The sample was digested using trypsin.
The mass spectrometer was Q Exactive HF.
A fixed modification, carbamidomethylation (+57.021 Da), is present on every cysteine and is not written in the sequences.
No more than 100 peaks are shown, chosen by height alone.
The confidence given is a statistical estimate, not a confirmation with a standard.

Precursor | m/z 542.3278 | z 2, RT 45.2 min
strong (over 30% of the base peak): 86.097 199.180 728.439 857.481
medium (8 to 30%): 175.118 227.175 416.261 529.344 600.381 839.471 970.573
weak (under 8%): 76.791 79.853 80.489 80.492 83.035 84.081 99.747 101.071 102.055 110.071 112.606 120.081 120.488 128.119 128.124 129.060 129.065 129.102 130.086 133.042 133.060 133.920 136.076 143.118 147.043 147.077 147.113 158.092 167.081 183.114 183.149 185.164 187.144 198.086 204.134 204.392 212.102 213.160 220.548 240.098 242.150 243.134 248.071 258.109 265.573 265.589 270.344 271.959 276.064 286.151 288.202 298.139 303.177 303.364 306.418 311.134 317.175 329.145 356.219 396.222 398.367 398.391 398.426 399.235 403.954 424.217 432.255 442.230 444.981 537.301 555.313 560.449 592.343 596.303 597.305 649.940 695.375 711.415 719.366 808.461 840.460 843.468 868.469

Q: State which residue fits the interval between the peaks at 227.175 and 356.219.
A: Observed 129.044, residue mass 129.043, matched to glutamate (E).

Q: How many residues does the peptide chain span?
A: 9 residues.

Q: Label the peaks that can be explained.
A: 175.118: y1 +R, 303.177: y2 +Q, 416.261: y3 +L, 529.344: y4 +L, 600.381: y5 +A, 728.439: y6 +Q, 857.481: y7 +E, 970.573: y8 +I, 227.175: b2 +II, 356.219: b3 +E, 555.313: b5 +QA, 158.092: y1-NH3, 286.151: y2-NH3, 399.235: y3-NH3, 711.415: y6-NH3, 839.471: y7-H2O, 840.460: y7-NH3, 537.301: b5-H2O, 199.180: a2, 240.098: EQ-H2O internal, 242.150: LQ internal, 243.134: IE internal, 258.109: EQ internal, 311.134: EQA-H2O internal, 329.145: EQA internal, 442.230: IEQA internal, 86.097: imm(L/I), 101.071: imm(Q), 102.055: imm(E)

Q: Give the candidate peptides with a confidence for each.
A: IIEQALLQR
Certainty: 99%
Other possibilities: none in contention

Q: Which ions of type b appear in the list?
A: b2, b3 and b5.

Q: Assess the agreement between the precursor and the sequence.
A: The m/z should be 542.3297 in theory, so the error is -3.5 ppm.

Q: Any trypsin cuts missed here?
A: None.

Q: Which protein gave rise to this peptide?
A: Prefoldin subunit 3 (G4VDV2), residues 55 to 63.